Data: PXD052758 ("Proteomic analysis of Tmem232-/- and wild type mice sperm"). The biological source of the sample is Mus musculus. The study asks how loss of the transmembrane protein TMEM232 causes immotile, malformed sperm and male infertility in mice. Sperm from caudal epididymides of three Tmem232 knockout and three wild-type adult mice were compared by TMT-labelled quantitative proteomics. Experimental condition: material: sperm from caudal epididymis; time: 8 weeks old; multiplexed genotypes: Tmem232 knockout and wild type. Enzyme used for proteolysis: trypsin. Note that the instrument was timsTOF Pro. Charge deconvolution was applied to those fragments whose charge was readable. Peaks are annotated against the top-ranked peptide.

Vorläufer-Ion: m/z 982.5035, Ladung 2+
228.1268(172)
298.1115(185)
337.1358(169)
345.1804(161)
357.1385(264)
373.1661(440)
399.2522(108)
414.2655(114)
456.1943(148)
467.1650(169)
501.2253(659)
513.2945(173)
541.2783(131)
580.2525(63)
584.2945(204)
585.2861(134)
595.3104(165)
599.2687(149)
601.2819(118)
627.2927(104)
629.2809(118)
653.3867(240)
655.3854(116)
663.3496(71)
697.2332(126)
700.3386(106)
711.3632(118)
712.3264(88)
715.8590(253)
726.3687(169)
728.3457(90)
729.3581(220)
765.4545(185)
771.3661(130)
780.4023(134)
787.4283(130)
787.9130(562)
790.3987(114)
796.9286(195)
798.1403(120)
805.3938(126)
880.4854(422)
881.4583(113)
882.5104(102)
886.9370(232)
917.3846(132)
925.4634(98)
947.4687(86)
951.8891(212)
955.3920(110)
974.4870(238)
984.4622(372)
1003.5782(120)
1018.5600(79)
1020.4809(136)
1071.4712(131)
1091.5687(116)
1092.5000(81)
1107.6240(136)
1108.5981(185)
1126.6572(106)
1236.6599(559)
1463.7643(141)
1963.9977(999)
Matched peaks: y4 at 414.27; y7 +ITH at 765.45; y8 +D at 880.49; y10 +NI at 1107.62; y11 +E at 1236.66; y13 +QV at 1463.76; b2 +WW at 373.17; b3 +Q at 501.23; b4 +Q at 629.28; b5 +V at 728.35; y14-H2O^2 at 787.43; y14-NH3^2 at 787.91; a4 at 601.28; p at 1964.00
Interpretation: WWQQVENIDITHLGPK
Assignment confidence: 99%
Modifications: none | Calculated mass: 1962.9952 Da | Mass error: -1.4 ppm | Cleavages seen: 8 of 15 | Organism: Mus musculus | Observed mass: 1962.992 Da